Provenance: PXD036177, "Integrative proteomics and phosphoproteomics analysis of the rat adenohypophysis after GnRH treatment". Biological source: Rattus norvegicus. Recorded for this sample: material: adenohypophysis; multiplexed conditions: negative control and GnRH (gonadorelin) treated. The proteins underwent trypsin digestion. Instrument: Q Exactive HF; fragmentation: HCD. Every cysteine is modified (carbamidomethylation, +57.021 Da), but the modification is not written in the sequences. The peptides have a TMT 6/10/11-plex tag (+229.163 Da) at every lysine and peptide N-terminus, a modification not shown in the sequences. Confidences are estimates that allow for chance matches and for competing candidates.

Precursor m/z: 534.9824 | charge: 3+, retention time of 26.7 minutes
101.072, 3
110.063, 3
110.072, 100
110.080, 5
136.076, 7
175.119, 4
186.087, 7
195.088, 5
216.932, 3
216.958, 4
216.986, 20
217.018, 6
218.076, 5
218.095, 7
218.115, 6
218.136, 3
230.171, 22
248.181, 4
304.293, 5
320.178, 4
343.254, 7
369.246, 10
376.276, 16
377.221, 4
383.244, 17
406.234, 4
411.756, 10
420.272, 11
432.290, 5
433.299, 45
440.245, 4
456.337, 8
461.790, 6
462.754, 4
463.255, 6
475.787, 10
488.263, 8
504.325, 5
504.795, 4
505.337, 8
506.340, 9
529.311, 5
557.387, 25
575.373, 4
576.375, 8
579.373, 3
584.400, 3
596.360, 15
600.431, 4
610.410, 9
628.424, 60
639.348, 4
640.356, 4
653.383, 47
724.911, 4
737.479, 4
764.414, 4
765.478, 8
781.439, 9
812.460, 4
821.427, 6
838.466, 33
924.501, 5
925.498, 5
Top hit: LLTAHGQGYGK (confidence 90%)
PTMs: only the fixed ones
Formula: C67[13C]8H121N17[15N]2O19
Share of listed intensity explained: 70%
Bond coverage: 10 of 10
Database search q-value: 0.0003
Precursor neutral mass: 1601.925 Da
Order taken from the database: none
Explained peaks:
101.072 Q immonium
110.072 H immonium
136.076 Y immonium
186.087 internal GQ
195.088 internal HG
230.171 tag ion
343.254 b1
376.276 y1
383.244 b5 2+
411.756 b6 2+
433.299 y2
456.337 b2
475.787 b7 2+
488.263 y7 2+
529.311 precursor-NH3 3+
557.387 b3
596.360 y3
600.431 a4
610.410 b4-H2O
628.424 b4
653.383 y4
764.414 y5-NH3
765.478 b5
781.439 y5
821.427 y6-NH3
838.466 y6